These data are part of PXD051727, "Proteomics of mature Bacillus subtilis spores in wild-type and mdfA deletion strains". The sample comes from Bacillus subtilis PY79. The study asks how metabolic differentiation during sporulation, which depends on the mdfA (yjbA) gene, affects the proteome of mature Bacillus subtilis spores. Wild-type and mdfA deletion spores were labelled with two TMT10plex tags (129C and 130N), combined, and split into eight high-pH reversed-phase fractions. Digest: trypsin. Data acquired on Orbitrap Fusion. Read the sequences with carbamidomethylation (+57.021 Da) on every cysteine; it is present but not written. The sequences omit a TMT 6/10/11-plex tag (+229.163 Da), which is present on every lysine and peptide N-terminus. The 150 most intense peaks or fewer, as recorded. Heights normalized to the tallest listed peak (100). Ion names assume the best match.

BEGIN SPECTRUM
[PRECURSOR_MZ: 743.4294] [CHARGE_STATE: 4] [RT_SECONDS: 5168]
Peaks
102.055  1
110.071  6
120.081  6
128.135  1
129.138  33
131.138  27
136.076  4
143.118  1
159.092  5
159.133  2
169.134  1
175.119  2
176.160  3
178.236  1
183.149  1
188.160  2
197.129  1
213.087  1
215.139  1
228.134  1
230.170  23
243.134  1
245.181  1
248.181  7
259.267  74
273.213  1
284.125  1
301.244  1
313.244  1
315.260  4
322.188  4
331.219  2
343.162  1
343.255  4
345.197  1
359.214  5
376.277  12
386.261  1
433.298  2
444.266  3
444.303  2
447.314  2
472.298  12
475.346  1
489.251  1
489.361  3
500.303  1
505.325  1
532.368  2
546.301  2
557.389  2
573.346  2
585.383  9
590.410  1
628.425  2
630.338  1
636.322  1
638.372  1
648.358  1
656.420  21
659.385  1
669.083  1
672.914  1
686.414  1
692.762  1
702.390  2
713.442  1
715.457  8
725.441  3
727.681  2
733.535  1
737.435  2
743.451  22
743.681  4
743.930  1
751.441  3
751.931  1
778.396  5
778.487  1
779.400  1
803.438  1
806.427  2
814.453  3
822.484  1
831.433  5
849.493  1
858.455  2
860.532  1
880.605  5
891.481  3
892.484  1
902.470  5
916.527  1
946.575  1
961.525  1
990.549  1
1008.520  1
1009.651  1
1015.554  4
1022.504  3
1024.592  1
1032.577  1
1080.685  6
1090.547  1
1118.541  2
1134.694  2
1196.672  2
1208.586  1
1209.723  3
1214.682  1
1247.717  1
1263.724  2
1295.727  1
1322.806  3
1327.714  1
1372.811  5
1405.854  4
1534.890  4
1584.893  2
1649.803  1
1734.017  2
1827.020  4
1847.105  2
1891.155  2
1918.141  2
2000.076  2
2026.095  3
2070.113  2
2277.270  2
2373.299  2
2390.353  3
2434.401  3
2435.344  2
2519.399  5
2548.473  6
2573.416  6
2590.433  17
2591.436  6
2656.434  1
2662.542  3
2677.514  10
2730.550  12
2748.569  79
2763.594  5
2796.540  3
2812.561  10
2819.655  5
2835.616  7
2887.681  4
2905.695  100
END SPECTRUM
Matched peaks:
* 376.277 = y1 +K
* 733.535 = y2 +K
* 245.181 = y2 3+
* 880.605 = y3 +F
* 1009.651 = y4 +E
* 505.325 = y4 2+
* 1080.685 = y5 +A
* 1209.723 = y6 +E
* 1322.806 = y7 +L
* 359.214 = b1 +E
* 472.298 = b2 +L
* 573.346 = b3 +T
* 702.390 = b4 +E
* 831.433 = b5 +E
* 902.470 = b6 +A
* 1015.554 = b7 +L
* 1372.811 = b8 +K
* 1405.854 = y8-CH4SO
* 1534.890 = y9-CH4SO
* 1584.893 = b10-CH4SO
* 1827.020 = b12-CH4SO
* 331.219 = a1
* 444.303 = a2
* 803.438 = a5
* 102.055 = imm E
* 120.081 = imm F
* 230.170 = whole tag
* 128.135 = reporter ion
* 129.138 = reporter ion
* 131.138 = reporter ion
Peptide candidates:
- ELTEEALKEM[+15.9949]LEAEFKK | 0.90
Mods: oxidation on M10
Formula: C122[13C]16H228N24[15N]4O40S
Monoisotopic mass: 2969.6807 Da
Intensity explained: 24%
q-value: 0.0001
Order taken from the database: E9-M10